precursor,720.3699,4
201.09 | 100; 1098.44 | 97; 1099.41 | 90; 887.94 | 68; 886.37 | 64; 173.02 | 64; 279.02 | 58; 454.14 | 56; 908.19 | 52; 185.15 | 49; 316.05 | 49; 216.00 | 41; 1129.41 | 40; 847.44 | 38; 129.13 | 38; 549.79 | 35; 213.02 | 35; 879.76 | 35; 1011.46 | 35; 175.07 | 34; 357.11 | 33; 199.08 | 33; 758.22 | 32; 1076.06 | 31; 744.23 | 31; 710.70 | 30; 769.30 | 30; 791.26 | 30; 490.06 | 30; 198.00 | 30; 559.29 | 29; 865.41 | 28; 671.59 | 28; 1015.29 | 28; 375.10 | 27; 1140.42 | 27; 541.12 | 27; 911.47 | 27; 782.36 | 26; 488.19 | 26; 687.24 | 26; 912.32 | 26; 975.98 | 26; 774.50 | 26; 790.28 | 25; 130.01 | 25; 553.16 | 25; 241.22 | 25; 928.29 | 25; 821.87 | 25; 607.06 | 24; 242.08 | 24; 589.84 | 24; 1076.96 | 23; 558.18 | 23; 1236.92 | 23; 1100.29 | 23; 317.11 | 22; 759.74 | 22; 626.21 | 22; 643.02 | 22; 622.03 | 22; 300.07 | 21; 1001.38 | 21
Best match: LSDLQK[+43.0058]EAEKLESEHPDQAQAILSR
Reliability: 0.85
Mods: carbamylation on K6; Share of listed intensity explained: 37%; Cleavages seen: 17 of 24; Protein match: Spectrin beta chain, non-erythrocytic 1 (SPTBN1, Q01082); Protein positions: 1012-1036; Measured neutral mass: 2877.450 Da
Peak annotations:
173.02: a2
175.07: y1
201.09: b2
316.05: b3
375.10: y3
488.19: y4
549.79: y10++
559.29: y5
687.24: y6
758.22: y7
791.26: y14++
847.44: y15++
886.37: y8
911.47: y16++
928.29: b8
975.98: y17++
1001.38: y9
1011.46: y18++
1076.06: y19++
1098.44: y10

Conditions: Sample origin: Homo sapiens. Conditions of this sample: run type: fraction series; material: subcutaneous adipose tissue; fraction: gel slice 1. Digestion enzyme: trypsin. Spectra from Orbitrap Fusion Lumos. Low-resolution MS/MS; allow 0.5 m/z on fragment masses.